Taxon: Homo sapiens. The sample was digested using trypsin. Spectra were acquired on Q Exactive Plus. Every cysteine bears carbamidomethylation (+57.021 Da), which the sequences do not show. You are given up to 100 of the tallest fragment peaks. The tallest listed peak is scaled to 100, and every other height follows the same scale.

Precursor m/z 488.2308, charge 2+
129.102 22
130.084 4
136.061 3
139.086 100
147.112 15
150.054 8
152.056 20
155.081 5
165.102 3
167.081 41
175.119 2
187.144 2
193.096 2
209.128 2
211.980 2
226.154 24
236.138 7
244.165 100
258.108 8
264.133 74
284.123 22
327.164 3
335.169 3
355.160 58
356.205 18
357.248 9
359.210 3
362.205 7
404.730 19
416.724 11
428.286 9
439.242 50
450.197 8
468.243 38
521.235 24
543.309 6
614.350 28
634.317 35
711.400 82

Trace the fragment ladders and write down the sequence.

The precursor appears at m/z 488.2308 with charge 2+; its neutral mass is 974.447 Da.

From a start of water plus a proton (19.018), the y ions read from the C-terminal end:
y1 147.112: +128.094 = K
y2 244.165: +97.053 = P
y3 357.248: +113.083 = L/I
y4 428.286: +71.038 = A
y5 543.309: +115.023 = D
y6 614.350: +71.041 = A
y7 711.400: +97.050 = P
What remains between the final y ion and the whole peptide (MH+)? 264.05 = an unresolved gap

Together the steps give <264.05>PADALPK, with each open stretch written as its mass. Each L may be isoleucine.

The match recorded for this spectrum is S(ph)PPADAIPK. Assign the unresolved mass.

264.05: S(ph)P, 264.051 by calculation
Its calculated mass is 974.447 Da, and the precursor gives 974.447.

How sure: firm, 99%
Marked peaks: [(129.102, "y1-H2O"), (147.112, "y1"), (167.081, "b2-H3PO4"), (226.154, "y2-H2O"), (244.165, "y2"), (258.108, "ADA internal"), (264.133, "b3-H3PO4"), (284.123, "PAD internal"), (335.169, "b4-H3PO4"), (355.160, "PADA internal"), (356.205, "y7(2+)"), (357.248, "y3"), (404.730, "y8(2+)"), (428.286, "y4"), (439.242, "prec-H3PO4(2+)"), (450.197, "b5-H3PO4"), (468.243, "PADAI internal"), (521.235, "b6-H3PO4"), (543.309, "y5"), (614.350, "y6"), (634.317, "b7-H3PO4"), (711.400, "y7")]